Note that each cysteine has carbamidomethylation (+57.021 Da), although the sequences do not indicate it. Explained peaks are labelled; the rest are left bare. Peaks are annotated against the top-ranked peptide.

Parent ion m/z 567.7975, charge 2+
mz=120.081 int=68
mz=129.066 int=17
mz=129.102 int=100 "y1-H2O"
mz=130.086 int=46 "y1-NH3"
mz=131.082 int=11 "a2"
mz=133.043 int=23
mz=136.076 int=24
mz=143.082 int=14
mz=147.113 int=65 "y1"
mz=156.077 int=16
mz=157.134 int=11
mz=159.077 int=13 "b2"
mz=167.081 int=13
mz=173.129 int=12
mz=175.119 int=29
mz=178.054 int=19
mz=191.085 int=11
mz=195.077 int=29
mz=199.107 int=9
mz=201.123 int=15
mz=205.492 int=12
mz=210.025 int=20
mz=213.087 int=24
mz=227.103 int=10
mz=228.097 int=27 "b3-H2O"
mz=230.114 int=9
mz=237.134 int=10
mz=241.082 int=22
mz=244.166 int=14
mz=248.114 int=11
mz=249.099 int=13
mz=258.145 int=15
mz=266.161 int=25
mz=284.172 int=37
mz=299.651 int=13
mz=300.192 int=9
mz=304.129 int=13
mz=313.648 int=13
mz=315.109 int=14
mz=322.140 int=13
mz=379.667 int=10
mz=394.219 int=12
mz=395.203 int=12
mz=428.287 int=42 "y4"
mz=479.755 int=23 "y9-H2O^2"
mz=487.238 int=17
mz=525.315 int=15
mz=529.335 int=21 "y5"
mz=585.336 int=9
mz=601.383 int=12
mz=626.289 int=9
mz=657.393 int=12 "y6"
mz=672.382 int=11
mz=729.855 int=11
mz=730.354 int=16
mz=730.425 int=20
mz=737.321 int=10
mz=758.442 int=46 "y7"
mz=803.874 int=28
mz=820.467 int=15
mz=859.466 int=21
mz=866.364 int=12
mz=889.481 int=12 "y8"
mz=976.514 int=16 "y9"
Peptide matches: {"ASSMTQTPALK": 0.99}
Calculated monoisotopic mass: 1133.5751 Da; Mass error: +4.7 ppm; Intensity explained: 34%; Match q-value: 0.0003; Source protein: Phospholipase DDHD1 (DDHD1, Q8NEL9); Species: Homo sapiens; Neutral mass: 1133.580 Da; Order taken from the database: A1-S2, P8-L10

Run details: The sample was obtained from Homo sapiens. Experimental condition: material: oocyte (single cell); time: germinal vesicle stage; treatment: none (immature). Protein cleavage by trypsin. The spectra come from Q Exactive HF, and fragmentation was by HCD.